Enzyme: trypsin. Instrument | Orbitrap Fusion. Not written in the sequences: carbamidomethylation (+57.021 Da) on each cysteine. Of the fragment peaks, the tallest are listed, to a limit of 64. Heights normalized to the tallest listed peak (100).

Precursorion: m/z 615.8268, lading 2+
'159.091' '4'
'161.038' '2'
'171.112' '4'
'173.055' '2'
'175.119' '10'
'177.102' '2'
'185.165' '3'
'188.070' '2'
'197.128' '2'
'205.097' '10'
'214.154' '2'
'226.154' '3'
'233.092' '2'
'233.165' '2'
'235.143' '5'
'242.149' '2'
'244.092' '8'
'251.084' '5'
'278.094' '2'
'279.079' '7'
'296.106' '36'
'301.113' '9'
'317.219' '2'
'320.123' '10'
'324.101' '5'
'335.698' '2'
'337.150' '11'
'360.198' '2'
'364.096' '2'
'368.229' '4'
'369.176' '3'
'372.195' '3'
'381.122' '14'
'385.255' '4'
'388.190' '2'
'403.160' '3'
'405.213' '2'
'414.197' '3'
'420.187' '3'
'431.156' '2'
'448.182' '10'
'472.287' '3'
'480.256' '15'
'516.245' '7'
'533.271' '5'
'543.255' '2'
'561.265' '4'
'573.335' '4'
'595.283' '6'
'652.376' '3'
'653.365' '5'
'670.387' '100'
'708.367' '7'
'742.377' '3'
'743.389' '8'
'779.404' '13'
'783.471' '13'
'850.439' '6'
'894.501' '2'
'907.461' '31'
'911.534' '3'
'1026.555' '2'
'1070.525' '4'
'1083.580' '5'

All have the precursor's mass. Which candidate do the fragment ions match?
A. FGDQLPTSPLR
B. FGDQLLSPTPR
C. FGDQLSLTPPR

Answer: A

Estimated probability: 99%
Annotation:
m/z 175.119: y1
m/z 385.255: y3
m/z 472.287: y4
m/z 573.335: y5
m/z 670.387: y6
m/z 335.698: y6^2
m/z 783.471: y7
m/z 911.534: y8
m/z 1026.555: y9
m/z 1083.580: y10
m/z 205.097: b2
m/z 320.123: b3
m/z 448.182: b4
m/z 561.265: b5
m/z 368.229: y3-17
m/z 652.376: y6-18
m/z 653.365: y6-17
m/z 894.501: y8-17
m/z 431.156: b4-17
m/z 543.255: b5-18
m/z 177.102: a2
m/z 420.187: a4
m/z 533.271: a5
m/z 173.055: int(GD)
m/z 214.154: int(QL-28)
m/z 242.149: int(QL)
m/z 244.092: int(DQ)
m/z 301.113: int(GDQ)
m/z 414.197: int(GDQL)